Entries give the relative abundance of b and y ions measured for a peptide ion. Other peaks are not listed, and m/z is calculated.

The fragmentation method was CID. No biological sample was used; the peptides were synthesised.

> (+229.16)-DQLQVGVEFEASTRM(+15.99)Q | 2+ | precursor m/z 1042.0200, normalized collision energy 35
345.197: 40% [b(1)], 473.256: 20% [b(2)], 586.340: 40% [b(3)], 709.330: 20% [y(6)]
714.398: 100% [b(4)], 813.467: 80% [b(5)], 870.488: 40% [b(6)], 895.468: 60% [b(14)++]
968.985: 40% [b(15)++], 969.557: 80% [b(7)], 985.441: 40% [y(8)], 1098.599: 60% [b(8)]
1245.668: 20% [b(9)], 1270.573: 40% [y(11)], 1369.642: 20% [y(12)], 1374.710: 40% [b(10)]
1445.747: 20% [b(11)], 1738.843: 20% [y(15)]

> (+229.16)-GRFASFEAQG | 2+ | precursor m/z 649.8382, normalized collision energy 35
204.098: 1% [y(2)], 275.135: 2% [y(3)], 374.719: 3% [b(5)++], 443.293: 2% [b(2)]
448.253: 8% [b(6)++], 512.774: 60% [b(7)++], 548.293: 20% [b(8)++], 551.246: 1% [y(5)]
590.361: 5% [b(3)], 612.322: 100% [b(9)++], 638.278: 3% [y(6)], 661.398: 3% [b(4)]
748.430: 1% [b(5)], 895.499: 5% [b(6)], 1012.485: 1% [y(9)], 1024.541: 16% [b(7)]
1095.578: 21% [b(8)]

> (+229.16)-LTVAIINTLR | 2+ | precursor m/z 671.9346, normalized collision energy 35
288.203: 5% [y(2)], 343.254: 38% [b(1)], 389.251: 4% [y(3)], 400.753: 10% [y(7)++]
444.302: 33% [b(2)], 500.811: 2% [y(9)++], 503.294: 9% [y(4)], 543.370: 29% [b(3)]
614.407: 54% [b(4)], 616.378: 19% [y(5)], 727.492: 78% [b(5)], 729.462: 21% [y(6)]
800.499: 57% [y(7)], 840.576: 41% [b(6)], 899.567: 39% [y(8)], 954.619: 17% [b(7)]
1000.615: 100% [y(9)], 1055.666: 13% [b(8)], 1168.750: 8% [b(9)]

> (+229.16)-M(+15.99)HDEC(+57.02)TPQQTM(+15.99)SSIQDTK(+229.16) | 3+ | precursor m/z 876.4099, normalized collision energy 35
376.276: 12% [y(1)], 377.206: 3% [b(1)], 379.671: 2% [b(4)++], 459.686: 2% [b(5)++]
477.323: 42% [y(2)], 504.282: 1% [y(7)++], 510.210: 2% [b(6)++], 514.265: 4% [b(2)]
558.736: 1% [b(7)++], 577.800: 2% [y(8)++], 592.350: 40% [y(3)], 622.766: 15% [b(8)++]
628.324: 4% [y(9)++], 629.291: 13% [b(3)], 686.795: 21% [b(9)++], 692.353: 5% [y(10)++]
720.409: 98% [y(4)], 737.319: 21% [b(10)++], 756.382: 3% [y(11)++], 758.334: 10% [b(4)]
804.909: 100% [y(12)++], 810.836: 26% [b(11)++], 833.493: 39% [y(5)], 854.352: 16% [b(12)++]
855.432: 80% [y(13)++], 897.868: 8% [b(13)++], 918.365: 11% [b(5)], 920.525: 38% [y(6)]
935.448: 2% [y(14)++], 954.410: 20% [b(14)++], 999.969: 5% [y(15)++], 1007.557: 47% [y(7)]
1018.440: 42% [b(15)++], 1019.412: 78% [b(6)], 1057.483: 1% [y(16)++], 1075.953: 30% [b(16)++]
1126.477: 12% [b(17)++], 1154.592: 21% [y(8)], 1244.524: 16% [b(8)], 1255.640: 21% [y(9)]
1372.582: 9% [b(9)], 1383.699: 6% [y(10)], 1473.630: 2% [b(10)], 1511.757: 1% [y(11)]
1608.810: 2% [y(12)]

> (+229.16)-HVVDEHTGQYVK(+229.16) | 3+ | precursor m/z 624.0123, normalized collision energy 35
340.700: 2% [b(4)++], 367.229: 5% [b(1)], 376.276: 46% [y(1)], 383.737: 1% [y(4)++]
405.221: 1% [b(5)++], 462.771: 5% [y(6)++], 466.298: 12% [b(2)], 473.751: 36% [b(6)++]
475.344: 44% [y(2)], 524.275: 42% [b(7)++], 531.301: 16% [y(7)++], 552.785: 24% [b(8)++]
565.366: 14% [b(3)], 595.822: 59% [y(8)++], 616.815: 34% [b(9)++], 638.407: 43% [y(3)]
653.335: 3% [y(9)++], 680.393: 100% [b(4)], 698.346: 41% [b(10)++], 702.870: 3% [y(10)++]
747.881: 12% [b(11)++], 752.404: 10% [y(11)++], 766.466: 13% [y(4)], 809.435: 18% [b(5)]
823.488: 39% [y(5)], 924.535: 18% [y(6)], 946.494: 11% [b(6)], 1104.564: 1% [b(8)]

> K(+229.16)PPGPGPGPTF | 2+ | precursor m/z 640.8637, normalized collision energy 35
267.134: 3% [y(2)], 353.726: 2% [b(5)++], 364.187: 10% [y(3)], 382.237: 2% [b(6)++]
421.208: 1% [y(4)], 430.763: 5% [b(7)++], 455.318: 100% [b(2)], 459.274: 15% [b(8)++]
507.800: 18% [b(9)++], 518.261: 50% [y(5)], 552.371: 2% [b(3)], 558.324: 88% [b(10)++]
575.282: 6% [y(6)], 609.392: 58% [b(4)], 672.335: 39% [y(7)], 706.445: 4% [b(5)]
729.357: 7% [y(8)], 763.466: 52% [b(6)], 826.409: 75% [y(9)], 860.519: 2% [b(7)]
917.541: 18% [b(8)], 923.462: 11% [y(10)]

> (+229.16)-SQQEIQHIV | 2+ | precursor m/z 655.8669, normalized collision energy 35
368.229: 3% [y(3)], 496.288: 1% [y(4)], 540.785: 100% [b(7)++], 573.319: 1% [b(3)]
597.327: 72% [b(8)++], 609.372: 1% [y(5)], 702.362: 7% [b(4)], 815.446: 9% [b(5)]
943.505: 29% [b(6)], 1080.564: 2% [b(7)]

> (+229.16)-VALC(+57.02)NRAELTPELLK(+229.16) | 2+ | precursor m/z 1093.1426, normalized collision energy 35
329.239: 4% [b(1)], 376.276: 62% [y(1)], 400.276: 7% [b(2)], 489.360: 27% [y(2)]
513.360: 7% [b(3)], 572.311: 4% [b(8)++], 602.444: 41% [y(3)], 673.390: 8% [b(4)]
679.377: 7% [b(10)++], 699.930: 1% [y(10)++], 731.486: 4% [y(4)], 756.951: 5% [y(11)++]
787.433: 10% [b(5)], 792.424: 34% [b(12)++], 828.539: 100% [y(5)], 848.966: 5% [b(13)++]
893.508: 4% [y(13)++], 905.508: 27% [b(14)++], 929.587: 49% [y(6)], 943.534: 12% [b(6)]
1014.572: 38% [b(7)], 1042.671: 34% [y(7)], 1143.614: 38% [b(8)], 1171.714: 10% [y(8)]
1242.751: 8% [y(9)], 1256.698: 15% [b(9)], 1357.746: 29% [b(10)], 1398.852: 4% [y(10)]
1512.895: 4% [y(11)], 1583.841: 11% [b(12)], 1696.925: 3% [b(13)], 1810.009: 7% [b(14)]
1857.047: 4% [y(14)]

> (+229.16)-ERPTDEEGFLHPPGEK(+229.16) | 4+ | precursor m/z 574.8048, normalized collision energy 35
330.200: 19% [y(4)++], 376.276: 5% [y(1)], 378.726: 100% [y(5)++], 414.724: 9% [b(5)++]
447.256: 3% [y(6)++], 479.246: 2% [b(6)++], 490.259: 1% [y(11)+++], 503.798: 2% [y(7)++]
505.318: 7% [y(2)], 514.258: 13% [b(11)+++], 515.314: 2% [b(2)], 543.767: 3% [b(7)++]
546.609: 9% [b(12)+++], 562.340: 10% [y(3)], 612.367: 1% [b(3)], 640.981: 2% [b(15)+++]
645.812: 11% [b(9)++], 646.669: 2% [y(15)+++], 659.393: 22% [y(4)], 670.364: 2% [y(10)++]
702.354: 31% [b(10)++], 713.414: 8% [b(4)], 734.885: 4% [y(11)++], 756.445: 23% [y(5)]
770.883: 77% [b(11)++], 828.441: 2% [b(5)], 957.484: 2% [b(6)], 1290.616: 1% [b(9)]
1403.700: 8% [b(10)]

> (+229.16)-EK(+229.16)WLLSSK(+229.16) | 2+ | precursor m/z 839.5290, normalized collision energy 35
359.213: 9% [b(1)], 376.276: 23% [y(1)], 463.308: 24% [y(2)], 508.321: 6% [b(4)++]
550.340: 58% [y(3)], 564.863: 7% [b(5)++], 608.379: 6% [b(6)++], 651.895: 4% [b(7)++]
660.426: 100% [y(7)++], 663.424: 40% [y(4)], 716.471: 41% [b(2)], 776.508: 50% [y(5)]
902.550: 33% [b(3)], 962.587: 39% [y(6)], 1015.634: 47% [b(4)], 1128.718: 50% [b(5)]
1215.750: 16% [b(6)], 1302.782: 7% [b(7)], 1319.845: 15% [y(7)]